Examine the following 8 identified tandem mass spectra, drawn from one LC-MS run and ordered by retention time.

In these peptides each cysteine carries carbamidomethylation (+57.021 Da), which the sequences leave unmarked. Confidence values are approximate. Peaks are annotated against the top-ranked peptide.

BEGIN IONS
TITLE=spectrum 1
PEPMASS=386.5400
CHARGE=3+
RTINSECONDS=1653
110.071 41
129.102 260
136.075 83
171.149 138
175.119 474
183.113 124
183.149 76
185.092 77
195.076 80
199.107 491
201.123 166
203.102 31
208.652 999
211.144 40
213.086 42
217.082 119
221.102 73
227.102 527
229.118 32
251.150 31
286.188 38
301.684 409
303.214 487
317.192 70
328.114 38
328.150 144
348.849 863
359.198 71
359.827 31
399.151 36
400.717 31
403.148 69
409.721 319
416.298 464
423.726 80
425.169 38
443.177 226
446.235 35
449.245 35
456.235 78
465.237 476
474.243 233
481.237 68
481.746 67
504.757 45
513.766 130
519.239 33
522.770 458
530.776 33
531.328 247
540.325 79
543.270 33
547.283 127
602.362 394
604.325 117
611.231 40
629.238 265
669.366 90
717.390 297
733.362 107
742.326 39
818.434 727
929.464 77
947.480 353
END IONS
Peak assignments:
- y1, 175.119
- a2, 183.149
- internal PE-28, 199.107
- internal DL-28, 201.123
- y3^2, 208.652
- b2, 211.144
- internal TD, 217.082
- internal PE, 227.102
- internal DL, 229.118
- y2-17, 286.188
- y5^2, 301.684
- y2, 303.214
- internal PET, 328.150
- y9^3, 348.849
- y6^2, 359.198
- y7-18^2, 400.717
- internal TDAD, 403.148
- y7^2, 409.721
- y3, 416.298
- internal PETD, 443.177
- y8-18^2, 465.237
- y8^2, 474.243
- y9-18^2, 513.766
- y9^2, 522.770
- y4, 531.328
- y5, 602.362
- internal PETDAD, 629.238
- y6, 717.390
- b7, 742.326
- y7, 818.434
- y8-18, 929.464
- y8, 947.480
Possible sequences:
* LPETDADLKR (confidence 90%)

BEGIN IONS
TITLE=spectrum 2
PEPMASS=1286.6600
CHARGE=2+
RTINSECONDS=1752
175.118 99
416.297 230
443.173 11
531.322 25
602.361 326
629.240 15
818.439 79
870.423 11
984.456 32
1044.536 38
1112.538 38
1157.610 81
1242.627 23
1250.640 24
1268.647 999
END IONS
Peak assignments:
- y1, 175.118
- y3, 416.297
- y4, 531.322
- y5, 602.361
- internal PETDAD, 629.240
- y7, 818.439
- y9, 1044.536
- b10-18, 1112.538
- y10, 1157.610
- b11-18, 1268.647
Possible sequences:
* [+43.0058]-VPVDKNDVGYRELPETDADLKR (confidence 90%)

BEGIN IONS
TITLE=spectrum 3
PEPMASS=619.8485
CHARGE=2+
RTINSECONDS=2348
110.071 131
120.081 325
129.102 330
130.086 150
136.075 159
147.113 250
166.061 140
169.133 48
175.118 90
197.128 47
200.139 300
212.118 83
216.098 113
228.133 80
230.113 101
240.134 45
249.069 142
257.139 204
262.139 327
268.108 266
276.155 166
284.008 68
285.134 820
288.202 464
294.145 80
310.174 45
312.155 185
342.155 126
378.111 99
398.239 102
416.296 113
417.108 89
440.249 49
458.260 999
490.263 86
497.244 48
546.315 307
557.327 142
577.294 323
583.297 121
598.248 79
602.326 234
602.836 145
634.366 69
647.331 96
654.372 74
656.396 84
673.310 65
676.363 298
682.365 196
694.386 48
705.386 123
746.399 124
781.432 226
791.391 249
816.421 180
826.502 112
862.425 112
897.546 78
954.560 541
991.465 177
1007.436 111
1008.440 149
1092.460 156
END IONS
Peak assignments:
- H immonium, 110.071
- F immonium, 120.081
- y1-18, 129.102
- y1-17, 130.086
- y1, 147.113
- internal VP-28, 169.133
- internal VP, 197.128
- a2, 257.139
- y2, 262.139
- b2, 285.134
- internal PVD, 312.155
- b3, 342.155
- y4-18, 440.249
- y4, 458.260
- y11^2, 546.315
- y5, 557.327
- b6, 583.297
- a7, 654.372
- y6, 656.396
- b7, 682.365
- b8, 781.432
- y8, 826.502
- y9, 897.546
- y10, 954.560
Possible sequences:
* FHGAGLVVPVDK (confidence 99%)

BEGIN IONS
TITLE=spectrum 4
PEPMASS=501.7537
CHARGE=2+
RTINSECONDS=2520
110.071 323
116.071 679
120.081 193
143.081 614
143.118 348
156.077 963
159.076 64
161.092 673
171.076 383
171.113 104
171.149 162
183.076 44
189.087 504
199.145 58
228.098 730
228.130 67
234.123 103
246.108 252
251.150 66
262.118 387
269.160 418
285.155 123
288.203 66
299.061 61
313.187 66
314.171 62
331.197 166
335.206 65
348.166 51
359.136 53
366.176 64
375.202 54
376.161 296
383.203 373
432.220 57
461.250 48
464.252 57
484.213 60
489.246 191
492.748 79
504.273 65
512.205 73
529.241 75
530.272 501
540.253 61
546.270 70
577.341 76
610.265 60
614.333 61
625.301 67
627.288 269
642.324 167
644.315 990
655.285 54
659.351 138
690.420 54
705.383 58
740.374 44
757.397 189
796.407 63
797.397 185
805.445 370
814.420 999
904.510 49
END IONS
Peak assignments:
- H immonium, 110.071
- F immonium, 120.081
- internal GL-28, 143.118
- y1, 156.077
- internal TG, 159.076
- a2, 161.092
- b2-18, 171.076
- internal GL, 171.113
- b2, 189.087
- b3-18, 228.098
- internal NF-28, 234.123
- b3, 246.108
- y2-18, 251.150
- internal NF, 262.118
- y2, 269.160
- internal GLN, 285.155
- y3-17, 366.176
- internal LNF, 375.202
- internal NFN, 376.161
- y3, 383.203
- internal LNFN, 489.246
- precursor-18^2, 492.748
- y4, 530.272
- y5-17, 627.288
- y5, 644.315
- y6-17, 740.374
- y6, 757.397
- y7-17, 797.397
- y7, 814.420
Possible sequences:
* STGLNFNLH (confidence 99%)

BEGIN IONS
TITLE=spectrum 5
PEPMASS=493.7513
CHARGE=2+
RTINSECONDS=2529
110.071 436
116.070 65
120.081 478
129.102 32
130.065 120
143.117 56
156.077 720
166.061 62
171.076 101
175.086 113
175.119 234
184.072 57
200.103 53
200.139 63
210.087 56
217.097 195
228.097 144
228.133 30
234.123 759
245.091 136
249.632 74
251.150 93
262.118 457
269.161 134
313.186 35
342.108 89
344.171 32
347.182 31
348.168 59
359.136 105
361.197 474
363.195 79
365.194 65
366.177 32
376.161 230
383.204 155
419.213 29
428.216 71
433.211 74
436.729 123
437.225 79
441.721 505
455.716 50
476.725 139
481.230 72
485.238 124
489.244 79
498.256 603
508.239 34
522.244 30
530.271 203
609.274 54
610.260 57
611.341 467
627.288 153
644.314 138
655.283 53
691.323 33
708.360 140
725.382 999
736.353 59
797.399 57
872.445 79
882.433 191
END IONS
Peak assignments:
- H immonium, 110.071
- F immonium, 120.081
- y1, 175.119
- internal NL-28, 200.139
- internal NL, 228.133
- a2, 234.123
- b2-17, 245.091
- internal LH, 251.150
- b2, 262.118
- y2-17, 344.171
- a3, 348.168
- b3-17, 359.136
- y2, 361.197
- y5^2, 363.195
- internal NLH, 365.194
- b3, 376.161
- y6-17^2, 428.216
- y6^2, 436.729
- y3-17, 481.230
- precursor-17^2, 485.238
- b4, 489.244
- y3, 498.256
- b5-17, 609.274
- y4, 611.341
- y5-17, 708.360
- y5, 725.382
- y6, 872.445
Possible sequences:
* NFNLHWR (confidence 99%)

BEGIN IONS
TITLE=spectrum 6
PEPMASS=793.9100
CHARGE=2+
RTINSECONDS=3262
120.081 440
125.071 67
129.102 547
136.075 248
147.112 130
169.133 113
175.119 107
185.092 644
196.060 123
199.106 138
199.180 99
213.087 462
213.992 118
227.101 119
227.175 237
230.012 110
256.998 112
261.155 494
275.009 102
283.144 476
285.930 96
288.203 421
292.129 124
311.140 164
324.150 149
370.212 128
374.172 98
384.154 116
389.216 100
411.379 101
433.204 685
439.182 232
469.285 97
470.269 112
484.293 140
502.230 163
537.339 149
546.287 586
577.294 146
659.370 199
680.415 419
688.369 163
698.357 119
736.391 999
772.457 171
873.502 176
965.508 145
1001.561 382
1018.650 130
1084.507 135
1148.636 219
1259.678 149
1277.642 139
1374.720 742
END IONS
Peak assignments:
- F immonium, 120.081
- y1-18, 129.102
- y1, 147.112
- a2, 185.092
- internal PE-28, 199.106
- internal II-28, 199.180
- b2, 213.087
- internal PE, 227.101
- internal II, 227.175
- y2, 261.155
- b3-18, 292.129
- internal PEF, 374.172
- y4, 433.204
- b4, 439.182
- internal PEFQ, 502.230
- y5, 546.287
- y6, 659.370
- y13^2, 736.391
- y7, 772.457
- y8, 873.502
- y9, 1001.561
- y10, 1148.636
- y12, 1374.720
Possible sequences:
* DPPEFQTIIIGDNK (confidence 99%)

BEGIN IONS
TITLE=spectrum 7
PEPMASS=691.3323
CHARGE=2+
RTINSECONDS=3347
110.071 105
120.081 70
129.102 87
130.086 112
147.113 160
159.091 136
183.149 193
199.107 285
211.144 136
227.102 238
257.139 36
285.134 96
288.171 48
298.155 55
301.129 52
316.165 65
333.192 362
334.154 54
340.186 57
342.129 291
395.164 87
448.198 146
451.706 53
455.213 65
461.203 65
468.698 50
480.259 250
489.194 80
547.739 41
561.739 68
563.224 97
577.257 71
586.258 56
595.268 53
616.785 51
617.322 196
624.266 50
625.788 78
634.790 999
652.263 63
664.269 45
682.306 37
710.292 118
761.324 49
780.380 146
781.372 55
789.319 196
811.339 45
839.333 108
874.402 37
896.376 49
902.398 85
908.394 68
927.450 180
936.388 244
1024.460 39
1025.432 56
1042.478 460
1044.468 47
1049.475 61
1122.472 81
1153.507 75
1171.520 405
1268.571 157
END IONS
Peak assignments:
- H immonium, 110.071
- F immonium, 120.081
- y1-18, 129.102
- y1-17, 130.086
- y1, 147.113
- W immonium, 159.091
- a2, 183.149
- internal PE-28, 199.107
- b2, 211.144
- internal PE, 227.102
- internal HF-28, 257.139
- internal HF, 285.134
- internal YH, 301.129
- y2-17, 316.165
- y2, 333.192
- internal FW, 334.154
- b3, 340.186
- internal PED, 342.129
- internal FYH, 448.198
- b7^2, 451.706
- b4, 455.213
- y3, 480.259
- internal PEDF, 489.194
- internal DFYH, 563.224
- y8-18^2, 577.257
- y8^2, 586.258
- internal FYHF, 595.268
- y4, 617.322
- y9-18^2, 625.788
- y9^2, 634.790
- internal PEDFY, 652.263
- y5, 780.380
- internal PEDFYH, 789.319
- b7, 902.398
- y6, 927.450
- y7-18, 1024.460
- y7, 1042.478
- b8, 1049.475
- y8-18, 1153.507
- y8, 1171.520
- y9, 1268.571
Possible sequences:
* LPEDFYHFWK (confidence 99%)

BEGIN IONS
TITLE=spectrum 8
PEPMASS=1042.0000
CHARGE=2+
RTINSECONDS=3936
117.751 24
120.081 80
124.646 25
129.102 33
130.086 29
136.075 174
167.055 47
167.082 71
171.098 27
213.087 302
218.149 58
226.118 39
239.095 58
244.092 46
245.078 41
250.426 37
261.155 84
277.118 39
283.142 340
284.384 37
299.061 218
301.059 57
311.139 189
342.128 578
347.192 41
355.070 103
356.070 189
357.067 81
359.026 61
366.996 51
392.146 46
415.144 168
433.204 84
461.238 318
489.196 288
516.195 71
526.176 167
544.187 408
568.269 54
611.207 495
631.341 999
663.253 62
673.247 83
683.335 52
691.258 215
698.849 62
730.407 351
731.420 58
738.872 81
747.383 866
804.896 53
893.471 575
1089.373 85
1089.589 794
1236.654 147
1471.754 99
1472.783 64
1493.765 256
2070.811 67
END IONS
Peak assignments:
- F immonium, 120.081
- y1-18, 129.102
- y1-17, 130.086
- Y immonium, 136.075
- y2, 218.149
- internal PDE, 342.128
- y3, 347.192
- internal DEF, 392.146
- internal DSPD, 415.144
- y4, 461.238
- internal PDEF, 489.196
- y6, 631.341
- y7, 730.407
- y8, 893.471
- y10, 1089.589
- y11, 1236.654
Possible sequences:
* FRDSPDEFPVYVGINEAK (confidence 90%)

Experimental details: The sample was obtained from Homo sapiens. The experiment used HCD for fragmentation.